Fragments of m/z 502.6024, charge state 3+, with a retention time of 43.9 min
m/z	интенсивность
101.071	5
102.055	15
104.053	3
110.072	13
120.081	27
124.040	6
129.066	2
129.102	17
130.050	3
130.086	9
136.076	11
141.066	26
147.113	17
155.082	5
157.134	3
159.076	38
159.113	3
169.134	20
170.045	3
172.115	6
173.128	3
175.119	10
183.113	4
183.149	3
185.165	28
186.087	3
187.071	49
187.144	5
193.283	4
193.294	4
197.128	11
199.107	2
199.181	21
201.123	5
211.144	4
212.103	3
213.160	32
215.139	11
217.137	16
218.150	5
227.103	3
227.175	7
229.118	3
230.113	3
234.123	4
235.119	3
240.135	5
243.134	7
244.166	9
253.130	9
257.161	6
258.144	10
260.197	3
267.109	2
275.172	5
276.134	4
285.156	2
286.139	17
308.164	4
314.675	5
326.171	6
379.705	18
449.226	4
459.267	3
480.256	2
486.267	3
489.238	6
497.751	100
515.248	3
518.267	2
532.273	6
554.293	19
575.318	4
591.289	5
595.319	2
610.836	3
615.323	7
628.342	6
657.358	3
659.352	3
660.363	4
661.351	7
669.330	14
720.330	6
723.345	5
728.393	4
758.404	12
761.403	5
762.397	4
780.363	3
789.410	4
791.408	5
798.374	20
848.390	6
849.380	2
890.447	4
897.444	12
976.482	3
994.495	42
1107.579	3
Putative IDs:
  GEVLLPVEHQQ(+0.98)QK, probability 0.70
  GEVLLPVEHQ(+0.98)QQK, probability 0.30
The doubt is over which residue is modified.
Protein match: Involucrin (IVL, P07476); Location: 563-575; Protein's organism: Homo sapiens; Observed mass: 1504.785 Da
Ion assignments (first sequence):
y1	147.113
y2	275.172
y4	532.273
y5	669.330
y6	798.374
y7	897.444
y7^2	449.226
y8	994.495
y8^2	497.751
y9	1107.579
y9^2	554.293
y10^2	610.836
b2	187.071
b3	286.139
y1-18	129.102
y1-17	130.086
y2-18	257.161
y4-17	515.248
y6-18	780.363
y8-18	976.482
y8-17^2	489.238
a2	159.076
a3	258.144
int. PV-28	169.134
int. LP-28	183.149
int. VL-28	185.165
int. PV	197.128
int. LL-28	199.181
int. EV-28	201.123
int. LP	211.144
int. VL	213.160
int. LL	227.175
int. EV	229.118
int. EH	267.109
int. PVE	326.171
int. PVEHQ	591.289
int. PVEHQQ(+0.98)	720.330
imm Q	101.071
imm E	102.055
imm H	110.072

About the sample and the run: This one is from Homo sapiens. Experimental condition: material: saliva; clinical group: healthy; fraction: 6. enzyme=trypsin. Peptides were fragmented with HCD.